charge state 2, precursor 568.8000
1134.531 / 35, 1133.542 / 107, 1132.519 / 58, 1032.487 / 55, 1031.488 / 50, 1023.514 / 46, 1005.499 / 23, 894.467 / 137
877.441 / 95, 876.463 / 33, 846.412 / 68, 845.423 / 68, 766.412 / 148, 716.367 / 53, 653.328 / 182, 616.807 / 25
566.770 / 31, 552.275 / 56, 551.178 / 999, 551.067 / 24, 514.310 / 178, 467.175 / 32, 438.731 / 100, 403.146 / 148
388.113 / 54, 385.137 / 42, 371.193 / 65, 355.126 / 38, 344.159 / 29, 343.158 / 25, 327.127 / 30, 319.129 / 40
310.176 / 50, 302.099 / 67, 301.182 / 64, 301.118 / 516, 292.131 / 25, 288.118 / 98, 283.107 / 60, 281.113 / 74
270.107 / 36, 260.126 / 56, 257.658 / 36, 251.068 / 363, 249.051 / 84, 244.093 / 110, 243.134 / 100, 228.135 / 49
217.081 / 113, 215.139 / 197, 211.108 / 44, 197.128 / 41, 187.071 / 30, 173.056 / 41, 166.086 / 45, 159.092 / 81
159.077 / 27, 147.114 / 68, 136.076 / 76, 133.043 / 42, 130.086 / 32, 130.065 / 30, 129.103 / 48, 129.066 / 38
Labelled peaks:
m/z 147.114: y1 +K
m/z 310.176: y2 +Y
m/z 552.275: y4 +NQ
m/z 653.328: y5 +T
m/z 766.412: y6 +L
m/z 894.467: y7 +Q
m/z 1023.514: y8 +E
m/z 243.134: b2 +LE
m/z 371.193: b3 +Q
m/z 129.103: y1-H2O
m/z 130.086: y1-NH3
m/z 876.463: y7-H2O
m/z 877.441: y7-NH3
m/z 438.731: y7-H2O(2+)
m/z 1005.499: y8-H2O
m/z 215.139: a2
m/z 344.159: internal TNQ
m/z 136.076: imm(Y)
Candidate: LEQLTNQYK (almost certain)
Modified residues: none | Monoisotopic mass: 1135.5873 Da | Error: -1.7 ppm | Bonds covered: 7 of 8 | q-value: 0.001 | Order taken from the database: N6-Q7

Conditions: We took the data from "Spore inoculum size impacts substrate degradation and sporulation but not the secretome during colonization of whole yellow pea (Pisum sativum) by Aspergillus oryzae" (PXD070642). Organisms in this study: Lathyrus oleraceus and Aspergillus oryzae RIB40. Sample conditions: material: aqueous extract of colonized pea; time: 7 days; medium: whole yellow pea (solid-state fermentation). Peptides were produced with trypsin as the protease. Acquisition was done on Orbitrap Exploris 480.